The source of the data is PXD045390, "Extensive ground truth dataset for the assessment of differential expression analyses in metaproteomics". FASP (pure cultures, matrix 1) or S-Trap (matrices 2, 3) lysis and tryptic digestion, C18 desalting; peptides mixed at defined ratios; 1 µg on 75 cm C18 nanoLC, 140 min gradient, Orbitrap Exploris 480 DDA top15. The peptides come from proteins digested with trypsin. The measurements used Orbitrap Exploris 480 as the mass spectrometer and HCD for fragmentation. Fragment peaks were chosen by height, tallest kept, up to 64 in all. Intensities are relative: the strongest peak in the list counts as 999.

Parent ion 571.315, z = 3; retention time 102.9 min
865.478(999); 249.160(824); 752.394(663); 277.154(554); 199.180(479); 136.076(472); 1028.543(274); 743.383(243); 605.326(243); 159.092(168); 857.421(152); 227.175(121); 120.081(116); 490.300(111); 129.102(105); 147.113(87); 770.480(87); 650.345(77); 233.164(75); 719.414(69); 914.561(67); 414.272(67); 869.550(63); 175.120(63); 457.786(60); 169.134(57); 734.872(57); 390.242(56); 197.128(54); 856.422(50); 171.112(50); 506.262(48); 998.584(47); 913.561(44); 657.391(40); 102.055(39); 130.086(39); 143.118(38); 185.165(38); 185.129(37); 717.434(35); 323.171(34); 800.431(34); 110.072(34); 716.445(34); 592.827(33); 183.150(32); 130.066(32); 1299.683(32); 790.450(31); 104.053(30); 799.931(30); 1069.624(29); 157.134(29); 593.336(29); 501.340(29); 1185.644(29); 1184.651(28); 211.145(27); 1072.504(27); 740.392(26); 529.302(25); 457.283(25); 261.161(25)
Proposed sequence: LLWDDAEVIKDGPIK (99%)
Share of listed intensity explained: 25%
Bond coverage: 12 of 14
Precursor neutral mass: 1710.923 Da
Stretches of unproven order: G12-I14
Ions assigned: immonium E = 102.055, y1-H2O = 129.102, y1-NH3 = 130.086, y1 = 147.113, immonium W = 159.092, a2 = 199.180, b2 = 227.175, y4 = 414.272, y5 = 529.302, y11^2+ = 592.827, y12^2+ = 650.345, y6 = 657.391, y13-NH3^2+ = 734.872, y13^2+ = 743.383, y7 = 770.480, y14^2+ = 799.931, y14^2+ isotope = 800.431, y8 = 869.550, y9 = 998.584, y10 = 1069.624, y11 = 1184.651, y12 = 1299.683